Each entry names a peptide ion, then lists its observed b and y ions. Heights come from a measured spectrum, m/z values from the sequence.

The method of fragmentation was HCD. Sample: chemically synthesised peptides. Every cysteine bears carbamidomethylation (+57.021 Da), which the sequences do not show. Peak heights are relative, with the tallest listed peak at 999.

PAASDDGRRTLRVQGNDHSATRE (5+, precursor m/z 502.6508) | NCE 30
1. 148.060, 810 "y1"
2. 169.097, 351 "b2"
3. 240.134, 189 "b3"
4. 282.143, 54 "y5++"
5. 350.672, 243 "y6++"
6. 405.209, 189 "y3"
7. 442.193, 108 "b5"
8. 476.246, 837 "y4"
9. 557.220, 81 "b6"
10. 563.278, 999 "y5"
11. 565.628, 108 "b16+++"
12. 603.970, 486 "b17+++"
13. 700.337, 135 "y6"

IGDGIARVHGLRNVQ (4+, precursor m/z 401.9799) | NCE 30
1. 147.076, 170 "y1"
2. 171.113, 60 "b2"
3. 246.145, 20 "y2"
4. 286.140, 20 "b3"
5. 343.161, 20 "b4"
6. 412.230, 70 "y7++"
7. 421.586, 30 "y11+++"
8. 440.593, 300 "y12+++"
9. 461.764, 30 "y8++"
10. 478.936, 200 "y13+++"
11. 497.943, 390 "y14+++"
12. 516.289, 50 "y4"
13. 539.815, 60 "y9++"
14. 575.334, 939 "y10++"
15. 623.362, 50 "b12++"
16. 629.373, 70 "y5"
17. 631.876, 220 "y11++"
18. 660.386, 999 "y12++"
19. 680.384, 10 "b13++"
20. 686.394, 370 "y6"
21. 717.900, 30 "y13++"
22. 823.453, 40 "y7"
23. 922.522, 20 "y8"

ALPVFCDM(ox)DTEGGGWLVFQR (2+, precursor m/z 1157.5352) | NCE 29
1. 175.119, 110 "y1"
2. 185.128, 20 "b2"
3. 282.181, 80 "b3"
4. 303.178, 90 "y2"
5. 381.250, 60 "b4"
6. 450.246, 440 "y3"
7. 528.318, 30 "b5"
8. 549.314, 230 "y4"
9. 662.398, 190 "y5"
10. 848.478, 30 "y6"
11. 905.499, 100 "y7"
12. 962.521, 90 "y8"
13. 967.414, 110 "y16++"
14. 1019.542, 320 "y9"
15. 1065.475, 999 "y18++"
16. 1148.585, 220 "y10"
17. 1249.632, 150 "y11"
18. 1364.659, 100 "y12"
19. 1511.695, 80 "y13"
20. 1626.722, 100 "y14"
21. 1786.752, 110 "y15"
22. 1933.821, 70 "y16"

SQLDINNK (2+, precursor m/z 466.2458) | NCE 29
1. 147.113, 100 "y1"
2. 216.098, 889 "b2"
3. 261.156, 150 "y2"
4. 329.182, 70 "b3"
5. 375.199, 250 "y3"
6. 444.209, 30 "b4"
7. 488.283, 270 "y4"
8. 603.310, 480 "y5"
9. 716.394, 999 "y6"

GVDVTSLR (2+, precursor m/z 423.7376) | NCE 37
1. 157.097, 170 "b2"
2. 175.119, 999 "y1"
3. 272.124, 110 "b3"
4. 288.203, 70 "y2"
5. 375.235, 90 "y3"
6. 476.283, 300 "y4"
7. 575.351, 210 "y5"
8. 672.356, 40 "b7"
9. 690.378, 410 "y6"

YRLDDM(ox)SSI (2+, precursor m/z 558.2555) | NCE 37
1. 132.102, 270 "y1"
2. 219.134, 220 "y2"
3. 306.166, 10 "y3"
4. 320.172, 90 "b2"
5. 332.158, 80 "b5++"
6. 405.676, 60 "b6++"
7. 433.256, 30 "b3"
8. 548.283, 210 "b4"
9. 663.310, 999 "b5"
10. 810.345, 230 "b6"
11. 897.377, 90 "b7"
12. 984.409, 50 "b8"

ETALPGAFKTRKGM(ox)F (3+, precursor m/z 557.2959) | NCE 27
1. 231.098, 20 "b2"
2. 302.135, 30 "b3"
3. 551.297, 150 "y9++"
4. 579.808, 40 "y10++"
5. 628.334, 999 "y11++"
6. 684.876, 60 "y12++"
7. 720.395, 120 "y13++"
8. 770.919, 20 "y14++"

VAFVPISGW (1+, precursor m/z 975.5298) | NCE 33
1. 171.113, 130 "b2"
2. 205.097, 250 "y1"
3. 262.119, 90 "y2"
4. 318.181, 669 "b3"
5. 349.151, 290 "y3"
6. 417.250, 70 "b4"
7. 462.235, 60 "y4"
8. 514.302, 50 "b5"
9. 559.287, 999 "y5"
10. 658.356, 60 "y6"

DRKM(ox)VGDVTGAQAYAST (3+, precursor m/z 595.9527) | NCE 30
1. 272.135, 40 "b2"
2. 278.135, 90 "y3"
3. 409.695, 80 "b7++"
4. 459.229, 50 "b8++"
5. 509.753, 40 "b9++"
6. 538.264, 90 "b10++"
7. 547.266, 20 "b4"
8. 573.782, 220 "b11++"
9. 637.812, 999 "b12++"
10. 646.334, 20 "b5"
11. 673.330, 50 "b13++"
12. 703.356, 20 "b6"
13. 711.331, 40 "y7"
14. 754.862, 140 "b14++"
15. 790.380, 50 "b15++"
16. 818.383, 50 "b7"
17. 917.451, 30 "b8"
18. 1018.499, 10 "b9"
19. 1146.557, 30 "b11"
20. 1274.616, 30 "b12"

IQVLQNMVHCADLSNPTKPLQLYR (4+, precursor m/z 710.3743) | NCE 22
1. 242.150, 407 "b2"
2. 341.218, 130 "b3"
3. 454.302, 19 "b4"
4. 753.045, 37 "y19+++"
5. 789.462, 37 "y6"
6. 795.732, 92 "y20+++"
7. 796.744, 37 "b21+++"
8. 833.426, 351 "y21+++"
9. 834.438, 185 "b22+++"
10. 866.449, 999 "y22+++"
11. 909.135, 74 "y23+++"

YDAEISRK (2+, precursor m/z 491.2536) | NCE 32
1. 147.113, 12 "y1"
2. 252.169, 25 "y4++"
3. 279.098, 612 "b2"
4. 303.214, 37 "y2"
5. 316.690, 37 "y5++"
6. 350.135, 150 "b3"
7. 352.208, 250 "y6++"
8. 390.246, 287 "y3"
9. 409.722, 137 "y7++"
10. 479.177, 62 "b4"
11. 503.330, 512 "y4"
12. 632.373, 387 "y5"
13. 703.410, 999 "y6"
14. 818.437, 724 "y7"